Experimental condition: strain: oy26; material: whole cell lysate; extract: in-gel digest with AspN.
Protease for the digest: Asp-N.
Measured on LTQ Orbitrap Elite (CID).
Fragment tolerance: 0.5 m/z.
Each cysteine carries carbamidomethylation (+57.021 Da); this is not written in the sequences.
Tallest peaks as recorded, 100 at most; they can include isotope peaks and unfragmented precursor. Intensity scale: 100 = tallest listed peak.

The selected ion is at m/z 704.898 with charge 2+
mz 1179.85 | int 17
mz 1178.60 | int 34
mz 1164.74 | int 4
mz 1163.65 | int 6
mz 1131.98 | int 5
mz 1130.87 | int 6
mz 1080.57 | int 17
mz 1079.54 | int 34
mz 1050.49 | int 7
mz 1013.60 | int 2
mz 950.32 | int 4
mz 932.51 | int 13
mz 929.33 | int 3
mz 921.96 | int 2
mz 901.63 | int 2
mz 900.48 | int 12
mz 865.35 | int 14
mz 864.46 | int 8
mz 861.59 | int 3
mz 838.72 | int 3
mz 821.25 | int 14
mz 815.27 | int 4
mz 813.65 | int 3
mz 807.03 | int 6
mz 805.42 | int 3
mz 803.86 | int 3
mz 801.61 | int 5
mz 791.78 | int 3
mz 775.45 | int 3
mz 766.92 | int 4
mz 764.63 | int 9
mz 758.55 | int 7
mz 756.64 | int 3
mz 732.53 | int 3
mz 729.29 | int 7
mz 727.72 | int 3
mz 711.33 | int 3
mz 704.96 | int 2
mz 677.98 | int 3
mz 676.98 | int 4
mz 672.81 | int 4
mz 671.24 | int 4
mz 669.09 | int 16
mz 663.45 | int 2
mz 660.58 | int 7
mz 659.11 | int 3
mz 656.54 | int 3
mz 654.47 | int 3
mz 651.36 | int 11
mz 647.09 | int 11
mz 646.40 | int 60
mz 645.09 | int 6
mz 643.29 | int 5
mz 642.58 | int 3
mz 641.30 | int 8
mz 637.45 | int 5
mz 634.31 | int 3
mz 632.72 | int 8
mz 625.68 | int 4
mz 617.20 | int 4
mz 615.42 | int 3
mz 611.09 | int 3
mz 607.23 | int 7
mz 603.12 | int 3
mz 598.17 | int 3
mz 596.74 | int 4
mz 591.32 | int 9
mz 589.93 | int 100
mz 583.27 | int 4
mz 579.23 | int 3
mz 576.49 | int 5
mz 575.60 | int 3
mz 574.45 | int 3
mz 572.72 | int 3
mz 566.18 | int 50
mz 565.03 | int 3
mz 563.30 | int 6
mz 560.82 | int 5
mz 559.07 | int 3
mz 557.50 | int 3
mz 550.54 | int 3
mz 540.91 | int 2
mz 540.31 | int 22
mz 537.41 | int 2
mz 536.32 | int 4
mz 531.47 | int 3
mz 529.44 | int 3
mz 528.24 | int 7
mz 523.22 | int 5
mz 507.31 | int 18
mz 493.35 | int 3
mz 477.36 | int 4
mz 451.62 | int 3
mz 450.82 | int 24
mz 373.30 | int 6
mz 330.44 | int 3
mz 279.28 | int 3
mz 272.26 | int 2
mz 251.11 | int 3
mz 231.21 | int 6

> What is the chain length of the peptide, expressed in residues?
Number of residues: 12.

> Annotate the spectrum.
y2 +LV 231.21, y4 +FV 477.36, y7 +PLA 758.55, y10++ +PFK 566.18, b4 523.22, b5 +K 651.36, b7 +PL 861.59, b8 +A 932.51, b9 +F 1079.54, b9++ 540.31, b10 +V 1178.60, b10++ 589.93, b11++ +L 646.40, b5-NH3 634.31, a2 251.11, b9 isotope 1080.57

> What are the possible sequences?
DYPFKPLAFVLV [secure, 99%]